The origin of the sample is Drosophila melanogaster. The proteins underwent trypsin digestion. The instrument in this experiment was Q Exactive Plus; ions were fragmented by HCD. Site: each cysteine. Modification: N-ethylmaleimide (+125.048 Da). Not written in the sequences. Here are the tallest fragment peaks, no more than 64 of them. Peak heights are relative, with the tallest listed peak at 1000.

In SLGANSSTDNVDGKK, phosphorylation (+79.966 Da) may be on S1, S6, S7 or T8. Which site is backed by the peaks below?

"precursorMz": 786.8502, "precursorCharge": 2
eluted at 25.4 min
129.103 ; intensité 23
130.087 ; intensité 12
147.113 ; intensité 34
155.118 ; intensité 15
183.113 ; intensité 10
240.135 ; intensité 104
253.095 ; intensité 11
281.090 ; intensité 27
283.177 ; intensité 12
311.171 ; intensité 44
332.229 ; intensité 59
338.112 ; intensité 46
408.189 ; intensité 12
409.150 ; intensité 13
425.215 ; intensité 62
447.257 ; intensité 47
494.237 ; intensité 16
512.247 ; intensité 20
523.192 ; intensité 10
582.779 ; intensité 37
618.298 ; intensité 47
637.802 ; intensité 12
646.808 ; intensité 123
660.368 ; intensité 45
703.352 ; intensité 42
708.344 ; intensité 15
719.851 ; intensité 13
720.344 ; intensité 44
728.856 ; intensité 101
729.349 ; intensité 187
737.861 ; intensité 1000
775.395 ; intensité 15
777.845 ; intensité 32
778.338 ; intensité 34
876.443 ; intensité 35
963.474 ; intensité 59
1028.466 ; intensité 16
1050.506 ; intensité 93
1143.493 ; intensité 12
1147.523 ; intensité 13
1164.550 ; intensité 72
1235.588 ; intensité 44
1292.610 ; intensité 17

S1 fits y13^2 at 646.808, y10 at 1050.506 and y11 at 1164.550; the alternative, S6, fails to. The ions y13^2 at 646.808, y10 at 1050.506 and y11 at 1164.550 fit S1 and not S7. Modification at S1 explains y13^2 at 646.808, y10 at 1050.506 and y11 at 1164.550; modification at T8 does not. The modification is located at S1, i.e. S[Phospho]LGANSSTDNVDGKK.

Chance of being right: 0.99
What each peak is:
129.103  y1-H2O
130.087  y1-NH3
147.113  y1
183.113  b2-H3PO4
240.135  b3-H3PO4
253.095  a2
281.090  b2
311.171  b4-H3PO4
332.229  y3
338.112  b3
409.150  b4
425.215  b5-H3PO4
447.257  y4
512.247  b6-H3PO4
523.192  b5
582.779  y11^2
618.298  y12^2
637.802  y13-H2O^2
646.808  y13^2
660.368  y6
703.352  y14^2
737.861  precursor-H3PO4^2
775.395  y7
777.845  precursor-H2O^2
778.338  precursor-NH3^2
876.443  y8
963.474  y9
1028.466  b11-H3PO4
1050.506  y10
1143.493  b12-H3PO4
1147.523  y11-NH3
1164.550  y11
1235.588  y12
1292.610  y13